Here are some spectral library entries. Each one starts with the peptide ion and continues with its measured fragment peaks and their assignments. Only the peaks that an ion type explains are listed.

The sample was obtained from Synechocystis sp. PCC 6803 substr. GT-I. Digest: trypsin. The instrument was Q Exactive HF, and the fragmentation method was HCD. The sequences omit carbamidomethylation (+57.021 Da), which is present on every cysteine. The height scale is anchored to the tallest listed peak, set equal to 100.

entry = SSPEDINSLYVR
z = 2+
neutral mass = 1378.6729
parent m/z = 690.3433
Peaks
	102.06 <4> "E immonium"
	136.08 <7> "Y immonium"
	147.08 <13> "a2"
	175.07 <9> "b2"
	175.12 <16> "y1"
	199.11 <22> "int. PE-CO"
	201.12 <4> "int. SL"
	227.10 <30> "int. PE"
	254.11 <4> "b3-H2O"
	274.19 <5> "y2"
	342.13 <34> "int. PED"
	437.25 <14> "y3"
	455.21 <9> "int. PEDI"
	498.18 <3> "b5-H2O"
	550.34 <9> "y4"
	594.31 <10> "y10-H2O++"
	603.31 <100> "y10++"
	637.37 <17> "y5"
	646.83 <4> "y11++"
	751.41 <44> "y6"
	864.49 <19> "y7"
	979.52 <53> "y8"
	1108.56 <28> "y9"
	1205.62 <19> "y10"
$$$$
Reliability: 99%

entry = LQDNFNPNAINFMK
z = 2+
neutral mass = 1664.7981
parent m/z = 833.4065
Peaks
	120.08 <5> "F immonium"
	147.11 <3> "y1"
	225.12 <12> "b2-NH3"
	230.08 <9> "int. DN"
	242.15 <29> "b2"
	244.09 <6> "int. QD"
	262.12 <8> "int. NF"
	278.15 <6> "y2"
	283.14 <6> "int. PNA"
	357.18 <10> "b3"
	358.14 <6> "int. QDN"
	396.22 <3> "int. PNAI"
	425.22 <7> "y3"
	471.22 <7> "b4"
	510.27 <7> "int. PNAIN"
	539.27 <28> "y4"
	590.29 <3> "a5"
	618.29 <11> "b5"
	652.35 <11> "y5"
	657.34 <6> "int. PNAINF"
	715.30 <5> "b6-NH3"
	723.39 <7> "y6"
	837.43 <7> "y7"
	917.46 <8> "y8-NH3"
	934.48 <100> "y8"
	1048.52 <39> "y9"
	1195.59 <12> "y10"
	1309.63 <9> "y11"
	1407.64 <5> "y12-NH3"
	1424.66 <30> "y12"
$$$$
Reliability: 99%